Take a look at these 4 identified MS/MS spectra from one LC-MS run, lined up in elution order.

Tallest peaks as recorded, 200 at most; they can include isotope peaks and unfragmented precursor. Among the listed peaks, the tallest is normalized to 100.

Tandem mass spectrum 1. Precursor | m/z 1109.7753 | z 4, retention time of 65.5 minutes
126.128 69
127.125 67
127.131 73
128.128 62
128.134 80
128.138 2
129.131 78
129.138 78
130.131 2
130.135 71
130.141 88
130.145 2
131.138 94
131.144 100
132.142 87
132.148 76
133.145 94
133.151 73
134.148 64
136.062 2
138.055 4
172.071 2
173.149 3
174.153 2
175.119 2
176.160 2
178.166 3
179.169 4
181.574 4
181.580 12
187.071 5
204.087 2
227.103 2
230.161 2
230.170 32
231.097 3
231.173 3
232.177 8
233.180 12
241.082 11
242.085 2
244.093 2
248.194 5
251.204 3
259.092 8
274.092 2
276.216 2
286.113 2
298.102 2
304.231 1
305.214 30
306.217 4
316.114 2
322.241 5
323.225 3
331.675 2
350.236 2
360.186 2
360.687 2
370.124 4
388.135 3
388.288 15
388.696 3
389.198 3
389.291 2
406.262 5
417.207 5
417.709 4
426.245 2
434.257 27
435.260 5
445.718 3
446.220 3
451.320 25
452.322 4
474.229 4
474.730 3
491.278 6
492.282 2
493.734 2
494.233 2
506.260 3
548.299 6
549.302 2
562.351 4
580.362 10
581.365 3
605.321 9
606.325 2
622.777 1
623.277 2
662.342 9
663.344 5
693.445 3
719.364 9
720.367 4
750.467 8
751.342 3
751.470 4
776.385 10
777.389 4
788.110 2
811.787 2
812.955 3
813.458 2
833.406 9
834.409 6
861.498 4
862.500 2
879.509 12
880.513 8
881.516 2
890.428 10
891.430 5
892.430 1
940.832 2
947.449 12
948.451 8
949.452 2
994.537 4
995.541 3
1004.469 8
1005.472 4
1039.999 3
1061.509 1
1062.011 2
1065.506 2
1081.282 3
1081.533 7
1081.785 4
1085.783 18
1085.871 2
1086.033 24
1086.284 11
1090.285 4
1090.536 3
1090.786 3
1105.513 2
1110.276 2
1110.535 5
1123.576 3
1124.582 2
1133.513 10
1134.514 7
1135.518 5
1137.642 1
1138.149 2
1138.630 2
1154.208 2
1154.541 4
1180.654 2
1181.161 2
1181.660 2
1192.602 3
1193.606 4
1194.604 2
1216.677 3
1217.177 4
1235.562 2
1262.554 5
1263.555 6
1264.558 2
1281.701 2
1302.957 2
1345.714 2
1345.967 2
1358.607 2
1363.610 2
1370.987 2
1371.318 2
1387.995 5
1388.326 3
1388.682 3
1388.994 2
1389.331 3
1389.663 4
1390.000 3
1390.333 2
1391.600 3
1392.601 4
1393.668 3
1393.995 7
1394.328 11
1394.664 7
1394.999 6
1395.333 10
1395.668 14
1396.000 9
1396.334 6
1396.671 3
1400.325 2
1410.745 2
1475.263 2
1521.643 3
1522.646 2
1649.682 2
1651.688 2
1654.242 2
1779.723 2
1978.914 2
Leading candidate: (tmtpro)-EGGGGGGGGGGEEEEEEEASSEK(tmtpro)K(tmtpro)S(ph)EDEGLEK(tmtpro), 85%; alternatively (tmtpro)-EGGGGGGGGGGEEEEEEEAS(ph)SEK(tmtpro)K(tmtpro)SEDEGLEK(tmtpro), 5%; alternatively (tmtpro)-EGGGGGGGGGGEEEEEEEASS(ph)EK(tmtpro)K(tmtpro)SEDEGLEK(tmtpro), 5%
Intensity explained: 78%; Precursor neutral mass: 4435.072 Da; Order not shown by the fragments: E17-S25
What each peak is for the first candidate:
tag reporter	126.128
tag reporter	127.125
tag reporter	127.131
tag reporter	128.128
tag reporter	128.134
tag reporter	128.138
tag reporter	129.131
tag reporter	129.138
tag reporter	130.131
tag reporter	130.135
tag reporter	130.141
tag reporter	130.145
tag reporter	131.138
tag reporter	131.144
tag reporter	132.142
tag reporter	132.148
tag reporter	133.145
tag reporter	133.151
tag reporter	134.148
internal-GGG	172.071
internal-GGE	244.093
internal-GEE-H2O	298.102
tag ion	305.214
tag ion 13C	306.217
internal-GEE	316.114
internal-EEE-H2O	370.124
internal-EEE	388.135
a1	406.262
b1	434.257
b1 13C	435.260
y1	451.320
y1 13C	452.322
b2	491.278
b2 13C	492.282
b3	548.299
b3 13C	549.302
y2-H2O	562.351
y2	580.362
y2 13C	581.365
b4	605.321
b4 13C	606.325
b5	662.342
b5 13C	663.344
y3	693.445
b6	719.364
b6 13C	720.367
y4	750.467
y4 13C	751.470
b7	776.385
b7 13C	777.389
y9-H3PO4++	812.955
y9-H3PO4++ 13C	813.458
b8	833.406
b8 13C	834.409
y5-H2O	861.498
y5-H2O 13C	862.500
y5	879.509
y5 13C	880.513
y5 13C2	881.516
b9	890.428
b9 13C	891.430
b9 13C2	892.430
b10	947.449
b10 13C	948.451
b10 13C2	949.452
y6	994.537
y6 13C	995.541
b11	1004.469
b11 13C	1005.472
prec-NH3++++	1105.513
y7	1123.576
y7 13C	1124.582
b12	1133.513
b12 13C	1134.514
b12 13C2	1135.518
y13-H3PO4++	1180.654
y13-H3PO4++ 13C	1181.161
y13-H3PO4++ 13C2	1181.660
y8-H3PO4	1192.602
y8-H3PO4 13C	1193.606
y8-H3PO4 13C2	1194.604
b13	1262.554
b13 13C	1263.555
b13 13C2	1264.558
a14	1363.610
b14	1391.600
b14 13C	1392.601
b16	1649.682

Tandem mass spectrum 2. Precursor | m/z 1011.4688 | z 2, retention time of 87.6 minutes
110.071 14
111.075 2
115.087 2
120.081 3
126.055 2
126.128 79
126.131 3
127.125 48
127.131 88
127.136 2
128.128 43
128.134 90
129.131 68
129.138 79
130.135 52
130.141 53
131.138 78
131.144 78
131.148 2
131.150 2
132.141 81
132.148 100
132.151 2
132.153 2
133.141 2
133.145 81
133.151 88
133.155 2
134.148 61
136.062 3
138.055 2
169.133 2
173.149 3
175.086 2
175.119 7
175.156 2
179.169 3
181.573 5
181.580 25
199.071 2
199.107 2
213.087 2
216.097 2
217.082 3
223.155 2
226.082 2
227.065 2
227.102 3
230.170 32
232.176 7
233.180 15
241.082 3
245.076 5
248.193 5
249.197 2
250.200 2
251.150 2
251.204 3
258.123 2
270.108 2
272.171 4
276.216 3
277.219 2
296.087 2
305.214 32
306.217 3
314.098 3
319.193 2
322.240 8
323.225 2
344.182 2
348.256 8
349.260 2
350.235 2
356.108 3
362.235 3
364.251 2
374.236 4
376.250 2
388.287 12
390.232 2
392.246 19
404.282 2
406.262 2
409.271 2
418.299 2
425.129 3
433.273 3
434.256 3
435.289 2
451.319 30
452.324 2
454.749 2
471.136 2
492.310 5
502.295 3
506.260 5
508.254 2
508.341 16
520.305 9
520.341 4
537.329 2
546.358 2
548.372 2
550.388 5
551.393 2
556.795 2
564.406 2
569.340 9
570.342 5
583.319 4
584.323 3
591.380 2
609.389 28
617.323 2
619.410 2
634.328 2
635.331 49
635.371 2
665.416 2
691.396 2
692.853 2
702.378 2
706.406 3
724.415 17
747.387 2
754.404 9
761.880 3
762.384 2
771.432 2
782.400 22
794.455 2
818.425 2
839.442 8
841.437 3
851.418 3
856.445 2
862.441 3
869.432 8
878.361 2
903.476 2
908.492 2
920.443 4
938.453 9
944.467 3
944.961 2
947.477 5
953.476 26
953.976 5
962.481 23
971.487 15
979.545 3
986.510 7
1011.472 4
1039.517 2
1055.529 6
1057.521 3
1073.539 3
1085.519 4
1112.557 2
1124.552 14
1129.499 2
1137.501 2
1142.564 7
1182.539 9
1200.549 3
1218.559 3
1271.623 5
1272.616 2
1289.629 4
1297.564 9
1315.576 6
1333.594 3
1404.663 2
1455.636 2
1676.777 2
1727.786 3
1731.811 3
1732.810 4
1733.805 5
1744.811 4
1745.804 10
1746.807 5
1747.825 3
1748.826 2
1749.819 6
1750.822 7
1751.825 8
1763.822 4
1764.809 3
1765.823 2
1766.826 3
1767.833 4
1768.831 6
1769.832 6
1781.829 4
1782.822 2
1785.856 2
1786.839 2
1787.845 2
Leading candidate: (tmtpro)-SQDFSS(ph)FDDTGK(tmtpro), 98%
Intensity explained: 73%; Precursor neutral mass: 2020.923 Da; Order not shown by the fragments: none
What each peak is:
immonium F	120.081
tag reporter	126.128
tag reporter	126.131
tag reporter	127.125
tag reporter	127.131
tag reporter	127.136
tag reporter	128.128
tag reporter	128.134
tag reporter	129.131
tag reporter	129.138
tag reporter	130.135
tag reporter	130.141
tag reporter	131.138
tag reporter	131.144
tag reporter	131.148
tag reporter	131.150
tag reporter	132.141
tag reporter	132.148
tag reporter	132.151
tag reporter	132.153
tag reporter	133.141
tag reporter	133.145
tag reporter	133.151
tag reporter	133.155
tag reporter	134.148
tag ion	305.214
tag ion 13C	306.217
a1	364.251
b1	392.246
y1	451.319
y1 13C	452.324
a2	492.310
b2-H2O	502.295
y2	508.341
b2	520.305
y3-H2O	591.380
y3	609.389
b3-H2O	617.323
b3	635.331
y4-H2O	706.406
y4	724.415
a4	754.404
b4	782.400
y5	839.442
a5	841.437
b5-H2O	851.418
b5	869.432
b6-H3PO4	938.453
prec-H3PO4++	962.481
y6	986.510
prec++	1011.472
y7-H3PO4	1055.529
b7-H3PO4	1085.519
y8-H3PO4	1142.564
b8-H3PO4	1200.549
y9-H3PO4	1289.629
b9-H3PO4	1315.576
y10-H3PO4	1404.663

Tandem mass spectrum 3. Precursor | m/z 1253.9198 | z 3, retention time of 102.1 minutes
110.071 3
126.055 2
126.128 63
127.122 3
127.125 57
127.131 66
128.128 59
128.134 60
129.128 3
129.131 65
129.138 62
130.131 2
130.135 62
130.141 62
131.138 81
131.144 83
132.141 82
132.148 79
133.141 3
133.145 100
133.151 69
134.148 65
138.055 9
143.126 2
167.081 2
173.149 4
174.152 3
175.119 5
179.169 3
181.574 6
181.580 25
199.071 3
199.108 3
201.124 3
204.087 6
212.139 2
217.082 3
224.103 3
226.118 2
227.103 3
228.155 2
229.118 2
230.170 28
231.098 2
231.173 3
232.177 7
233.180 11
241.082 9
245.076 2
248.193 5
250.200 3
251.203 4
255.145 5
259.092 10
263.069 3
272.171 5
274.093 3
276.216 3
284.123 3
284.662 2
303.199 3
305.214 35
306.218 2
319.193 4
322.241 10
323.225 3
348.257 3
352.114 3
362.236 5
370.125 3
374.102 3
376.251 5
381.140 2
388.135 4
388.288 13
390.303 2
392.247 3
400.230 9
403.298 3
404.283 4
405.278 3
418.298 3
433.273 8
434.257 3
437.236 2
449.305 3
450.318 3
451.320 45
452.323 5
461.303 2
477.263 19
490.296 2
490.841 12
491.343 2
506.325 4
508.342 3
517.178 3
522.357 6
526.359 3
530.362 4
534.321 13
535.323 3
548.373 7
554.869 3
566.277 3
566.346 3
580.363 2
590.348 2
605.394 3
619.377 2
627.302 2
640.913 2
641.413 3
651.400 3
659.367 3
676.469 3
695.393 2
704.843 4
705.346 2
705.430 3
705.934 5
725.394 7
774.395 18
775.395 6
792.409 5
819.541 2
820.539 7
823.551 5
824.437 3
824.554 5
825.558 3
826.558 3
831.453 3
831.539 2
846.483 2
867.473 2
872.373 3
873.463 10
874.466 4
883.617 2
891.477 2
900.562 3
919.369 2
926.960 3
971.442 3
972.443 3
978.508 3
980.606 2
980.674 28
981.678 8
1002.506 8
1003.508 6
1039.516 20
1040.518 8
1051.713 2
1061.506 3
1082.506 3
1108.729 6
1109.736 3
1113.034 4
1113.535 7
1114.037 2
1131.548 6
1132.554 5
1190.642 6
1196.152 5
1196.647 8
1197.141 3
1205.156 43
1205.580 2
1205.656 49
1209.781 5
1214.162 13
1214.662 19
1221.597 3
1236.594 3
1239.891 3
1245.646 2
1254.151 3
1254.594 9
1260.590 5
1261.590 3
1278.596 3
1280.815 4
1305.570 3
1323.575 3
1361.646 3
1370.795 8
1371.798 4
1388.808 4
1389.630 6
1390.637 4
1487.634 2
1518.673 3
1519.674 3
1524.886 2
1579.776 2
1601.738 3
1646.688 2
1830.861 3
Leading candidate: (tmtpro)-GDLS(ph)DVEEEEEEEM(ox)DVDEATGAPK(tmtpro)K(tmtpro), 99%
Intensity explained: 67%; Precursor neutral mass: 3758.738 Da; Order not shown by the fragments: S4-D5, E7-V16
What each peak is:
tag reporter	126.128
tag reporter	127.122
tag reporter	127.125
tag reporter	127.131
tag reporter	128.128
tag reporter	128.134
tag reporter	129.128
tag reporter	129.131
tag reporter	129.138
tag reporter	130.131
tag reporter	130.135
tag reporter	130.141
tag reporter	131.138
tag reporter	131.144
tag reporter	132.141
tag reporter	132.148
tag reporter	133.141
tag reporter	133.145
tag reporter	133.151
tag reporter	134.148
internal-GAP	226.118
tag ion	305.214
tag ion 13C	306.218
b1	362.236
internal-EEE-H2O	370.125
internal-EEE	388.135
y1	451.320
y1 13C	452.323
b2	477.263
y3++	490.841
y3++ 13C	491.343
internal-EEEE	517.178
y4++	526.359
y5++	554.869
b3	590.348
y6++	605.394
y7++	640.913
y7++ 13C	641.413
b4-H3PO4	659.367
y8++	705.430
b5-H3PO4	774.395
b5-H3PO4 13C	775.395
b5	872.373
b6-H3PO4	873.463
b6-H3PO4 13C	874.466
y2	883.617
b6	971.442
b6 13C	972.443
y3	980.674
y3 13C	981.678
b7-H3PO4	1002.506
b7-H3PO4 13C	1003.508
y4	1051.713
y5	1108.729
y5 13C	1109.736
b8-H3PO4	1131.548
b8-H3PO4 13C	1132.554
y6	1209.781
b9-H3PO4	1260.590
b9-H3PO4 13C	1261.590
y7	1280.815
b10-H3PO4	1389.630
b10-H3PO4 13C	1390.637
b11-H3PO4	1518.673
b11-H3PO4 13C	1519.674
y9	1524.886

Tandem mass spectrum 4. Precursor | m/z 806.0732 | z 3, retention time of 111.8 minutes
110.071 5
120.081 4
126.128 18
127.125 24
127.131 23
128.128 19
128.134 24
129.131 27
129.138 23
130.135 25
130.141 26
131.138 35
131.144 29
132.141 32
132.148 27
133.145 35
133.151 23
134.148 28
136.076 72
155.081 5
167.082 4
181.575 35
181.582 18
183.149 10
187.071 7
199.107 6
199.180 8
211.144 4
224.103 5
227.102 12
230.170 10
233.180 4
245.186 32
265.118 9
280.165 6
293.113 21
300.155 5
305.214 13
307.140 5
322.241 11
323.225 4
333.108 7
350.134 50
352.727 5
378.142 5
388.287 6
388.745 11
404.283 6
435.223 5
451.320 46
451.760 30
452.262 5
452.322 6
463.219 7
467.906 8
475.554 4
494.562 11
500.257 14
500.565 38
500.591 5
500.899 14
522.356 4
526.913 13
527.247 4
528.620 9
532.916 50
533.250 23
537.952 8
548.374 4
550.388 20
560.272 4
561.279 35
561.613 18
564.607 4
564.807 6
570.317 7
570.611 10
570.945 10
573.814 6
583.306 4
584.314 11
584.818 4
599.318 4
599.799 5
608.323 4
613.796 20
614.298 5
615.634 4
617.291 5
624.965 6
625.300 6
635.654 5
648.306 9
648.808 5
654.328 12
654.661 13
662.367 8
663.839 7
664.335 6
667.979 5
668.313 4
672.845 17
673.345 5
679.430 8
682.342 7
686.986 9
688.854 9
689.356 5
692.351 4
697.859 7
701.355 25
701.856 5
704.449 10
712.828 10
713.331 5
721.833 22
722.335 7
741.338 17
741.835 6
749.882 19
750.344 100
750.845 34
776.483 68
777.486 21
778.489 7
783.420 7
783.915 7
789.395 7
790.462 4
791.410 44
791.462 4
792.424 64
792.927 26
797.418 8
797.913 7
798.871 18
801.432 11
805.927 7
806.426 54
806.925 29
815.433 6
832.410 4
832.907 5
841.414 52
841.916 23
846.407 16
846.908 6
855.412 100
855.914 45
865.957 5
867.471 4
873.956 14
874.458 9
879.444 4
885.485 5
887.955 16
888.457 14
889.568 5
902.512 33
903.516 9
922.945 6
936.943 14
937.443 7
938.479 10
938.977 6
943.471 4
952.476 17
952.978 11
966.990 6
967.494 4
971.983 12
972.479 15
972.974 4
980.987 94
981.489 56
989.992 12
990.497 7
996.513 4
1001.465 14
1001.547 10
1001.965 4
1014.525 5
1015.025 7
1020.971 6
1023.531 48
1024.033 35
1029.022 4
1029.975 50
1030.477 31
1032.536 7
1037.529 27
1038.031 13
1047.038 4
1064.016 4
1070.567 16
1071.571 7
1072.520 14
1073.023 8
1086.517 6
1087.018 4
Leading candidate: (tmtpro)-SRRES(ph)PESEGPIYEGLIL, 98%
Intensity explained: 53%; Precursor neutral mass: 2415.198 Da; Order not shown by the fragments: S1-R3, E4-E7, S8-E9
What each peak is:
tag reporter	126.128
tag reporter	127.125
tag reporter	127.131
tag reporter	128.128
tag reporter	128.134
tag reporter	129.131
tag reporter	129.138
tag reporter	130.135
tag reporter	130.141
tag reporter	131.138
tag reporter	131.144
tag reporter	132.141
tag reporter	132.148
tag reporter	133.145
tag reporter	133.151
tag reporter	134.148
immonium Y	136.076
internal-GP	155.081
internal-PI-CO	183.149
internal-EG	187.071
internal-PE-CO	199.107
internal-PI	211.144
internal-PE	227.102
y2	245.186
internal-YE-CO	265.118
internal-YE	293.113
internal-EGL	300.155
tag ion	305.214
internal-YEG	350.134
b3++	352.727
b5-H3PO4++	451.760
b5-H3PO4++ 13C	452.262
internal-IYEG	463.219
internal-PIYEG	560.272
b7-H3PO4++	564.807
b8-H3PO4++	608.323
b7++	613.796
b7++ 13C	614.298
b8-H2O++	648.306
b8-H2O++ 13C	648.808
b9-H3PO4++	672.845
b9-H3PO4++ 13C	673.345
b10-H3PO4++	701.355
b10-H3PO4++ 13C	701.856
b3	704.449
b9-H2O++	712.828
b9-H2O++ 13C	713.331
b9++	721.833
b9++ 13C	722.335
b10-H2O++	741.338
b10-H2O++ 13C	741.835
b11-H3PO4++	749.882
b10++	750.344
b10++ 13C	750.845
b11++	798.871
b12-H2O++	846.407
b12-H2O++ 13C	846.908
b12++	855.412
b12++ 13C	855.914
b13-H3PO4++	887.955
b13-H3PO4++ 13C	888.457
b5-H3PO4	902.512
b5-H3PO4 13C	903.516
b13++	936.943
b13++ 13C	937.443
b14-H3PO4++	952.476
b14-H3PO4++ 13C	952.978
b15-H3PO4++	980.987
b15-H3PO4++ 13C	981.489
b14++	1001.465
b14++ 13C	1001.965
b15-H2O++	1020.971
b15++	1029.975
b15++ 13C	1030.477
b16-H3PO4++	1037.529
b16-H3PO4++ 13C	1038.031
b16++	1086.517
b16++ 13C	1087.018

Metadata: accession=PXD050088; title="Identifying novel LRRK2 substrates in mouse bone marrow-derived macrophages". Species: Mus musculus. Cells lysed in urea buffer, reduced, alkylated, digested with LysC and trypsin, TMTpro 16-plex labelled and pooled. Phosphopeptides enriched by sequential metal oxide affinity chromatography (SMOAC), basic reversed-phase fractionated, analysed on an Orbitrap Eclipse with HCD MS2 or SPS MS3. Conditions of this sample: material: bone marrow-derived macrophages. Protease for the digest: trypsin. Instrument and fragmentation method: Orbitrap Eclipse, HCD.